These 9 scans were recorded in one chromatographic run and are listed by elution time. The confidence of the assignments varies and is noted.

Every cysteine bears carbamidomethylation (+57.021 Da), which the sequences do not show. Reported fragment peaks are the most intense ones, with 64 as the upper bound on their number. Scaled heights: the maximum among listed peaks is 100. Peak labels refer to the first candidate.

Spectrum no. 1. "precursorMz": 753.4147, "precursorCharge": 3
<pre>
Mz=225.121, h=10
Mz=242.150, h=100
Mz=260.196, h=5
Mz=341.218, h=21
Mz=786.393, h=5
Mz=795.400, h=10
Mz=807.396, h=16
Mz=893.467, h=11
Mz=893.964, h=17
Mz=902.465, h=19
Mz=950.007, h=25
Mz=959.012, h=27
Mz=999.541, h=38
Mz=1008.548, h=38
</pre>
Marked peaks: 795.400 [y12++]; 902.465 [y14++ +TL]; 959.012 [y15++ +L]; 1008.548 [y16++ +V]; 242.150 [b2 +LQ]; 341.218 [b3 +V]; 786.393 [y12-H2O++]; 893.467 [y14-H2O++]; 893.964 [y14-NH3++]; 950.007 [y15-H2O++]; 999.541 [y16-H2O++]; 225.121 [b2-NH3]
Peptide candidates:
#1 LQVLTLPYELDRDREIQR isolated at M+1 - 60%

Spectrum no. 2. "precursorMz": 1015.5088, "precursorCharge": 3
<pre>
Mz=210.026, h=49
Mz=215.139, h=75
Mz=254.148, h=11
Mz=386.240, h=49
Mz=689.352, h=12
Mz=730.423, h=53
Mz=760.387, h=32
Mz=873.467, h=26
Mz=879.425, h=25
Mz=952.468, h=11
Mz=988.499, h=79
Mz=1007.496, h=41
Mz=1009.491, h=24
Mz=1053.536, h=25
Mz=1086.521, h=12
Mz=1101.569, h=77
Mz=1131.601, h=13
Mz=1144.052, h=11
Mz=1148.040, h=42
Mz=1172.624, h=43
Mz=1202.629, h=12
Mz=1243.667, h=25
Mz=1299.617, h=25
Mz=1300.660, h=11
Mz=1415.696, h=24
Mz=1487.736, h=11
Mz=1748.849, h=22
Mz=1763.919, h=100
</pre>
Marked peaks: 386.240 [y4]; 689.352 [y7 +ESS]; 760.387 [y8 +A]; 873.467 [y9 +L]; 988.499 [y10 +D]; 1101.569 [y11 +L]; 1172.624 [y12 +A]; 1243.667 [y13 +A]; 1415.696 [y28++]; 215.139 [b2 +TL]; 1086.521 [b21++]; 1009.491 [p-H2O+++]
Peptide candidates:
#1 TLATDAALYHKISADN[Deamidated]DAALDLAESSPAAK - 85%

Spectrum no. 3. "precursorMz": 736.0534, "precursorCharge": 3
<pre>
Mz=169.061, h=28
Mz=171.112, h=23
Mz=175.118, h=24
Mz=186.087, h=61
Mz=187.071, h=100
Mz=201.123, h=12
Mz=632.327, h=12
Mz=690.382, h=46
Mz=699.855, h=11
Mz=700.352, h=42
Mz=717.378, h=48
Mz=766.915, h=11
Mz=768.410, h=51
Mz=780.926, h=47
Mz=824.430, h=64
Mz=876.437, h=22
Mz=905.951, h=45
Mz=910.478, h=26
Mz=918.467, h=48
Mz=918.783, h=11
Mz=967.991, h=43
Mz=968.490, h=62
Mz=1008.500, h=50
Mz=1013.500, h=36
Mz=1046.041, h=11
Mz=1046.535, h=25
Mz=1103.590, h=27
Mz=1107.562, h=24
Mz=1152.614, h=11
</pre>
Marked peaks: 690.382 [y6]; 780.926 [y13++]; 910.478 [y15++ +CV]; 967.991 [y16++ +D]; 1046.041 [y18++ +GV]; 171.112 [b2 +LG]; 968.490 [y16++ M+1]; 1046.535 [y18++ M+1]
Peptide candidates:
#1 LGVDCVYLDITHKPADFIK isolated at M+2 - 90%

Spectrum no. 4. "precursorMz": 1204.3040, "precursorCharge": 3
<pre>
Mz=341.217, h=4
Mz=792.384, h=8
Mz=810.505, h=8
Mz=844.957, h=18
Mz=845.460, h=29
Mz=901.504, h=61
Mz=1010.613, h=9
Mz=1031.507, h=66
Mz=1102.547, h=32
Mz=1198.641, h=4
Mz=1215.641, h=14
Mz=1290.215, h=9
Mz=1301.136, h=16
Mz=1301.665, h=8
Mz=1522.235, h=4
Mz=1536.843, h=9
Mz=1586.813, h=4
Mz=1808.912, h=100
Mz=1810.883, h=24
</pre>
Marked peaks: 1031.507 [y10]; 1102.547 [y11 +A]; 1215.641 [y12 +I]; 1808.912 [y17]; 341.217 [b4]; 810.505 [b8]; 1010.613 [b10 +SL]; 844.957 [b16++]; 901.504 [b17++ +I]; 1290.215 [b24++]; 845.460 [b16++ M+1]
Peptide candidates:
#1 LGAVVKEISLPNMQHAIPAYYVIAPAEASSNLSR isolated at M+1 - 30%
#2 LGAVVKEISLPN[Deamidated]MQHAIPAYYVIAPAEASSNLSR - 15%
#3 LGAVVKEISLPNMQ[Deamidated]HAIPAYYVIAPAEASSNLSR - 10%

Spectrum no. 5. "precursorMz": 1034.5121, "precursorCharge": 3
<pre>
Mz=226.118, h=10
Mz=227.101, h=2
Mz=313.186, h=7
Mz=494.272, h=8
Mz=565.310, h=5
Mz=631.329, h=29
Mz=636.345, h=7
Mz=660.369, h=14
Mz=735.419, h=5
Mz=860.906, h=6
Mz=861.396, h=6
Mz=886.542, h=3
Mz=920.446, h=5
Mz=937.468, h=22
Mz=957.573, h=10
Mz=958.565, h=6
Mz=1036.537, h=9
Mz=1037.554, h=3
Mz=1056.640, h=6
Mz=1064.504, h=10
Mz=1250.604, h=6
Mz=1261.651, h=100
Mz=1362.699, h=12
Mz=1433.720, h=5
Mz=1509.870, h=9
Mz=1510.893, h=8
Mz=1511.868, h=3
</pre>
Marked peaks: 494.272 [y4]; 565.310 [y5 +A]; 636.345 [y6 +A]; 735.419 [y7 +V]; 937.468 [y9 +SD]; 1036.537 [y10 +V]; 1261.651 [y12 +PQ]; 631.329 [y12++]; 1362.699 [y13 +T]; 1433.720 [y14 +A]; 920.446 [y9-NH3]; 226.118 [int. PQ]
Peptide candidates:
#1 M[Oxidation]PGYVSTLASGWVDGQATPQVSDVAAGYVR isolated at M+3 - 85%

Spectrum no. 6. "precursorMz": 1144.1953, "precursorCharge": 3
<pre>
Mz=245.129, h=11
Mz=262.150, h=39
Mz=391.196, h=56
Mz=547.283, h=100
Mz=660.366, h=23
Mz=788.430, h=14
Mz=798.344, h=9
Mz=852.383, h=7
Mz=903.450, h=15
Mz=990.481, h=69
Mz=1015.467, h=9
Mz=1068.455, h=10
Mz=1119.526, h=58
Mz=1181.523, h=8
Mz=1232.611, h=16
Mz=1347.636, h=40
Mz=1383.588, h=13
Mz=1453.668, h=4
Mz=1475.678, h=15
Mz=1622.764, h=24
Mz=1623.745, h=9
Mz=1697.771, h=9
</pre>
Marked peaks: 262.150 [y2 +SR]; 391.196 [y3 +E]; 547.283 [y5 +GV]; 660.366 [y6 +I]; 788.430 [y7 +Q]; 903.450 [y8 +D]; 990.481 [y9 +S]; 1119.526 [y10 +E]; 1232.611 [y11 +L]; 1347.636 [y12 +D]; 1622.764 [y14 +FQ]; 245.129 [int. PF]; 798.344 [int. PFYFQD]
Peptide candidates:
#1 LM[Oxidation]TEVDYTDISDPFYFQDLESDQIGVESR isolated at M+2 - 75%
#2 LMTEVDYTDISDP[Oxidation]FYFQDLESDQIGVESR isolated at M+2 - 10%

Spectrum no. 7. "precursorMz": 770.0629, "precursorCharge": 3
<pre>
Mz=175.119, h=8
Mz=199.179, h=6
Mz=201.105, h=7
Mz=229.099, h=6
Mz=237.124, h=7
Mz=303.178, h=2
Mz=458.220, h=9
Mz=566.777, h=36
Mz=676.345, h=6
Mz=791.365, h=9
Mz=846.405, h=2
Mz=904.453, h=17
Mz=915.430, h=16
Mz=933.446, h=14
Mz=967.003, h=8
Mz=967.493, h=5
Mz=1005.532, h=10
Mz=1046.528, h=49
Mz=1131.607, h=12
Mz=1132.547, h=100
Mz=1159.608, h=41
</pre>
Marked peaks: 175.119 [y1 +R]; 303.178 [y2 +Q]; 676.345 [y5 +EMI]; 791.365 [y6 +D]; 904.453 [y7 +L]; 846.405 [b8]; 933.446 [b9 +S]; 1046.528 [b10 +L]; 1159.608 [b11 +I]; 915.430 [b9-H2O]; 458.220 [b9-H2O++]
Peptide candidates:
#1 RFGLEGGESLIPM[Oxidation]LDEMIQR isolated at M+1 - 90%

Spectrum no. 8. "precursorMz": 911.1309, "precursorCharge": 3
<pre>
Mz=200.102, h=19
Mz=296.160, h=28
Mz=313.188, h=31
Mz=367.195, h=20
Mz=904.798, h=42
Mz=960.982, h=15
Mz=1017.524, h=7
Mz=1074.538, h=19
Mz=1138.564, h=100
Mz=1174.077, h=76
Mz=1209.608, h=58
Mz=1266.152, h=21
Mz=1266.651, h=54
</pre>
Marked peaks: 1074.538 [y18++]; 1138.564 [y20++ +GA]; 1174.077 [y21++ +A]; 1209.608 [y22++ +A]; 1266.152 [y23++ +L]; 200.102 [b2 +QA]; 313.188 [b3 +L]; 296.160 [b3-NH3]; 367.195 [b4-NH3]; 1266.651 [b13-NH3]; 904.798 [p-H2O+++]
Peptide candidates:
#1 QALAAGADIIMLDELSLDEMREAVR isolated at M+1 - 40%
#2 QALAAGADIVMLDELTLDEMREAVR isolated at M+1 - 20%

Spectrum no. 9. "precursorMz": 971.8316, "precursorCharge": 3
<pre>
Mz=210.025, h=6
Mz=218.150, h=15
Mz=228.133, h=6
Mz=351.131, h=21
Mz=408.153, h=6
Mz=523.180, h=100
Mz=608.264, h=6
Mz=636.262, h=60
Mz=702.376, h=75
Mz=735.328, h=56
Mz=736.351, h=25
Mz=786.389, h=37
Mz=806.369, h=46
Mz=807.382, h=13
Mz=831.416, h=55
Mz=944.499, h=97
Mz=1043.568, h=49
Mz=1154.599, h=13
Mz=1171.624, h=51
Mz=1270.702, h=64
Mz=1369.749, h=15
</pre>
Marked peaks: 218.150 [y2 +AK]; 702.376 [y7]; 831.416 [y8 +E]; 944.499 [y9 +L]; 1043.568 [y10 +V]; 1171.624 [y11 +Q]; 1270.702 [y12 +V]; 1369.749 [y13 +V]; 1154.599 [y11-NH3]; 228.133 [int. VQ]
Peptide candidates:
#1 GFFGDLVAFM[Oxidation]TSGPVVVQVLEGENAIAK isolated at M+2 - 90%

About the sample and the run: The sample derives from Pseudomonas putida KT2440. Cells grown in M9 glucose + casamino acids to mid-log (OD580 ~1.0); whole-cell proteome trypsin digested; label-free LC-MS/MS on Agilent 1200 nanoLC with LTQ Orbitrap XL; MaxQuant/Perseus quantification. Conditions of this sample: strain: PaW85 (KT2440 isogenic); material: whole cells; genotype: rluA deletion; medium: M9 glucose + casamino acids; time: mid-log phase. The enzyme used for digestion was trypsin. The mass spectrometer was LTQ Orbitrap XL.